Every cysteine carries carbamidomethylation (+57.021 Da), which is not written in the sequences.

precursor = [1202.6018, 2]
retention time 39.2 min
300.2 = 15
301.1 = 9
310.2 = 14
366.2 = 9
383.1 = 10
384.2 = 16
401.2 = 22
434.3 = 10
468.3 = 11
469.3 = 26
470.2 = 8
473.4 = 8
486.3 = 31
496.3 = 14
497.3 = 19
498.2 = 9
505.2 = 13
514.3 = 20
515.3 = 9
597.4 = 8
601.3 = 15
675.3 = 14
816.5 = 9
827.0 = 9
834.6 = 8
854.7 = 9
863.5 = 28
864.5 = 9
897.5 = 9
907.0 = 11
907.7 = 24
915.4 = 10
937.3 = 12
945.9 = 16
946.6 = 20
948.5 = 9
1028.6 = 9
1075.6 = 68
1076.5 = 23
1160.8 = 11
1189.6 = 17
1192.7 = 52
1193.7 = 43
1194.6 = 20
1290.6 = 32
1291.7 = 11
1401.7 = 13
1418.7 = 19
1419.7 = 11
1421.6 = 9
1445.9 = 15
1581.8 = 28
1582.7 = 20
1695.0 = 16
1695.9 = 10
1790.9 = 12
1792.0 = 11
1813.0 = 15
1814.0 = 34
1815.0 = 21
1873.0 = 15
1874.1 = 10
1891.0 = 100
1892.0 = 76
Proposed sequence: ANASGIPVLYQTNPDGMGLATWK 99%
Chemical formula: C107H166N28O33S; Calculated monoisotopic mass: 2403.1893 Da; Precursor error: -0.1 ppm; Explained intensity: 60%; Cleavages seen: 13 of 22; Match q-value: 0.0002; Observed mass: 2403.189 Da; Order not fixed by the main ion series: A1-G5, P14-D15, G16-M17, G18-L19, T21-K23
Explained peaks: 383.1 -> b5-H2O | 384.2 -> b5-NH3 | 401.2 -> b5 | 434.3 -> y3 | 486.3 -> a6 | 496.3 -> b6-H2O | 497.3 -> b6-NH3 | 498.2 -> b6-NH3 isotope | 505.2 -> y4 | 514.3 -> b6 | 515.3 -> b6 isotope | 601.3 -> y5-NH3 | 675.3 -> y6 | 863.5 -> y8 | 864.5 -> y8 isotope | 897.5 -> y16 2+ | 945.9 -> y17 2+ | 1075.6 -> y10 | 1076.5 -> y10 isotope | 1189.6 -> y11 | 1290.6 -> y12 | 1291.7 -> y12 isotope | 1401.7 -> y13-NH3 | 1418.7 -> y13 | 1419.7 -> y13 isotope | 1581.8 -> y14 | 1582.7 -> y14 isotope | 1695.0 -> y15 | 1695.9 -> y15 isotope | 1873.0 -> y17-H2O | 1874.1 -> y17-H2O isotope | 1891.0 -> y17 | 1892.0 -> y17 isotope

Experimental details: Conditions of this sample: organism: enrichment culture (Acetobacterium wieringae and Comamonas sp.); material: cells; medium: H2/bicarbonate minimal medium; treatment: isoprene; time: 10 days. Digestion of the proteins employed trypsin. Fragment spectra were generated by HCD and measured on Orbitrap Fusion Lumos. MS2 resolution: low (0.5 m/z tolerance).